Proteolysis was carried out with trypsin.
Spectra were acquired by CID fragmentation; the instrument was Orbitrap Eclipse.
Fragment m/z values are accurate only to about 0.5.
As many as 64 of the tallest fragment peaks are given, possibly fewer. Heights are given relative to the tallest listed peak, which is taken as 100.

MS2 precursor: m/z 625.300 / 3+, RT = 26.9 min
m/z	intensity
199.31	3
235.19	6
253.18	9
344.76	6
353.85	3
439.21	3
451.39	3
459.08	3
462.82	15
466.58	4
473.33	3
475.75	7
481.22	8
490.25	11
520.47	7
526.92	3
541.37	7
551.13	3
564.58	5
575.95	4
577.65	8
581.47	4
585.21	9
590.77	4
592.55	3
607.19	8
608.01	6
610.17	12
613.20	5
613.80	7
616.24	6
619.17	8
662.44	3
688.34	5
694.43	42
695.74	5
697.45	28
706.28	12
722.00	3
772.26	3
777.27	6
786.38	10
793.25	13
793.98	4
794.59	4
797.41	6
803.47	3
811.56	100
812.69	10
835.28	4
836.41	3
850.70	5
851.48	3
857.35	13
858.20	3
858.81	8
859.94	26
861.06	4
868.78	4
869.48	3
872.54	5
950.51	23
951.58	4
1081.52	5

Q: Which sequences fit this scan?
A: (+304.21)-GQSEEDMVGRPMPH - 99%

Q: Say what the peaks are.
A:
y2-H2O: 235.19
y2: 253.18
y8++: 462.82
b2-NH3: 473.33
y4: 481.22
b2: 490.25
y9++: 520.47
y10++: 585.21
b9-H2O++: 610.17
b9++ or y5-H2O: 619.17
y6: 694.43
b10++: 697.45
b4: 706.28
y7: 793.25
b12++: 811.56
b13++: 859.94
b6: 950.51
b6 iso1: 951.58
b7: 1081.52

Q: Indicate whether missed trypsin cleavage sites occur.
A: It has none.